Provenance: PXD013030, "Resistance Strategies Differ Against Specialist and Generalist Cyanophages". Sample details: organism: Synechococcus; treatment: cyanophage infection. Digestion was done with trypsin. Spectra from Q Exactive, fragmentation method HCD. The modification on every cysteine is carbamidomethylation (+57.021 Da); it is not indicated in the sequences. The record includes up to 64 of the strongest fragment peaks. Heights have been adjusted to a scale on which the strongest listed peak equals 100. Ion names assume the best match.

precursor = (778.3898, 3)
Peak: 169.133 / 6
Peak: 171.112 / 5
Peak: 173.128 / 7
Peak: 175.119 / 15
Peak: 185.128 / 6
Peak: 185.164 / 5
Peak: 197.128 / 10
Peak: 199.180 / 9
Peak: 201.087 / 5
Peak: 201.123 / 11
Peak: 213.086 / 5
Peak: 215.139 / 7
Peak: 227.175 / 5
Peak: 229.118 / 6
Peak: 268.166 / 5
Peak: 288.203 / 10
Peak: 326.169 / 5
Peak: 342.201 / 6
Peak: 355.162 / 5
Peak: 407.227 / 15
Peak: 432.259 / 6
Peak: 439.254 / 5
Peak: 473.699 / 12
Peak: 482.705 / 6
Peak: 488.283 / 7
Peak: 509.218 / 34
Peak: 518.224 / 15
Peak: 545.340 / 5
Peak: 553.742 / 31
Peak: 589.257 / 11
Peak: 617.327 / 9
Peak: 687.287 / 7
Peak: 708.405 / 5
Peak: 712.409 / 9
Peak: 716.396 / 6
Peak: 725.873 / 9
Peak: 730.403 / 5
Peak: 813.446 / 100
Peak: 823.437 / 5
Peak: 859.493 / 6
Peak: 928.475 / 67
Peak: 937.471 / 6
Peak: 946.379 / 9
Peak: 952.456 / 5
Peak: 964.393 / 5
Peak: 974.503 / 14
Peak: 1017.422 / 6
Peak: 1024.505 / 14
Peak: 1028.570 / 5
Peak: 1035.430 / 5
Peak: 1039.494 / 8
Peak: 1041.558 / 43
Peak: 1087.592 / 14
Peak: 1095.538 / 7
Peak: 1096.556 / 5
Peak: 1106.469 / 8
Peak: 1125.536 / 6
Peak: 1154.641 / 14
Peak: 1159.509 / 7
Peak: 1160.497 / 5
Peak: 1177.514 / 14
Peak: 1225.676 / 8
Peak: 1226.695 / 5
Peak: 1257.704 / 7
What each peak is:
  175.12 y1
  432.26 y4
  545.34 y5
  708.41 y6
  823.44 y7
  937.47 y8
  1024.51 y9
  1095.54 y10
  201.09 b2
  687.29 b6
  1125.54 b10
Putative peptide: AETEQQPLLDLASNDYLGLSR
Assignment confidence: 90%
Mods: none | Calculated mass: 2332.1547 Da | Share of listed intensity explained: 11% | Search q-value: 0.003
Probably mixed in: LTACGSSAESAAALLDPVEAELR [z=3] - b2 215.14, y2 288.20, y4 488.28, y5 617.33, y6 716.40, y7 813.45, y8 928.48, y9 1041.56, y10 1154.64, b13 1177.51, y11 1225.68